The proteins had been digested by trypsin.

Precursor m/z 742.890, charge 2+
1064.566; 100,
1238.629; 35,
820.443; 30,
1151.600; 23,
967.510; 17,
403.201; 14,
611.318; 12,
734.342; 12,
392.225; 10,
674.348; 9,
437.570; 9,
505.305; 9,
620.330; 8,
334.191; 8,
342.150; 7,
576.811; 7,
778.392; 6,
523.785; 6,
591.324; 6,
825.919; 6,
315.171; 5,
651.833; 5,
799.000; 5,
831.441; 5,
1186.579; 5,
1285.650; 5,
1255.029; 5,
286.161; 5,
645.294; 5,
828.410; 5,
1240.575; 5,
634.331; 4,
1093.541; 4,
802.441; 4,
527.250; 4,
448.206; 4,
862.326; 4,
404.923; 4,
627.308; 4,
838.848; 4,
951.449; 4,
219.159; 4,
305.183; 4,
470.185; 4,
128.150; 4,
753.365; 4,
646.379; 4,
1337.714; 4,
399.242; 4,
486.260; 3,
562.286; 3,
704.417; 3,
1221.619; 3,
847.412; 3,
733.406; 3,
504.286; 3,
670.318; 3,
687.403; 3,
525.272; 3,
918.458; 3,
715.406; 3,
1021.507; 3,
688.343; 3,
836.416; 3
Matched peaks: y3 +GTK (305.18) | y5 +LS (505.31) | y6 +D (620.33) | y7 +L (733.41) | y8 +S (820.44) | y9 +F (967.51) | y10 +P (1064.57) | y11 +S (1151.60) | y12 +S (1238.63) | y13 +V (1337.71) | y7-H2O (715.41) | y8-H2O (802.44) | y10-H2O 2+ (523.79) | y12-NH3 (1221.62) | b4-H2O (403.20) | b7-H2O (734.34)
Ranked matches:
#1 FVSSPFSLDLSGTK (very strong)
Mods: none
Elemental formula: C68H105N15O22
Calculated monoisotopic mass: 1483.7559 Da
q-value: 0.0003
Measured neutral mass: 1483.765 Da
Residues the ladder does not order: L10-S11, G12-K14